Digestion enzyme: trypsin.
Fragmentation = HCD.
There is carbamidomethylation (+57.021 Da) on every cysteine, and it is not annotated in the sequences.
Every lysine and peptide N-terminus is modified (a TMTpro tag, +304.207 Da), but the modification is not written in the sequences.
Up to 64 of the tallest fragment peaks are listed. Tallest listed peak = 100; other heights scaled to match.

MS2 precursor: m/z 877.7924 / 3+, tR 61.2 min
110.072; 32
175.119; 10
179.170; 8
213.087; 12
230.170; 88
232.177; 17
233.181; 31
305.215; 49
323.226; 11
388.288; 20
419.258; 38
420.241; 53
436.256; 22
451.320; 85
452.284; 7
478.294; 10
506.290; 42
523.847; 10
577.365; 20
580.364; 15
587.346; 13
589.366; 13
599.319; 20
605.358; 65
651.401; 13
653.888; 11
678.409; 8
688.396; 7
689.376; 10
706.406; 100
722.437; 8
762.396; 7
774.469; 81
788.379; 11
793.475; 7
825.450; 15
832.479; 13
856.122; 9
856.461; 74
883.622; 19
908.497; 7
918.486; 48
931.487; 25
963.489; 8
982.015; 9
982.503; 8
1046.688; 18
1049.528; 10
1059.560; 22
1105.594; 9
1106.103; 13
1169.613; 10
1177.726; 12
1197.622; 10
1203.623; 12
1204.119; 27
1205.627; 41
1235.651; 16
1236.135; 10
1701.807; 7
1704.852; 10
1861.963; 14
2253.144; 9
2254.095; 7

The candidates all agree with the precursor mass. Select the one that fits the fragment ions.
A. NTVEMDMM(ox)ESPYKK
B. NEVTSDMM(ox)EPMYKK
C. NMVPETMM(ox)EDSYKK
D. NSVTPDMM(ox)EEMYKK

Answer: D
A count of matched b and y ions gives 5 for A, 7 for B, 5 for C and 14 for D.

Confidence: 90%
Other candidates: NSVTPDM(ox)MEEMYKK (5%)
Identified fragments for the leading candidate: 451.320 (y1), 883.622 (y2), 1046.688 (y3), 523.847 (y3^2+), 1177.726 (y4), 589.366 (y4^2+), 653.888 (y5^2+), 963.489 (y10^2+), 419.258 (b1), 506.290 (b2), 605.358 (b3), 706.406 (b4), 918.486 (b6), 1049.528 (b7), 1861.963 (y10-CH4SO), 931.487 (y10-CH4SO^2+), 587.346 (b3-H2O), 688.396 (b4-H2O), 689.376 (b4-NH3), 478.294 (a2), 577.365 (a3), 678.409 (a4), 856.461 (precursor-CH4SO^3+), 305.215 (tag ion)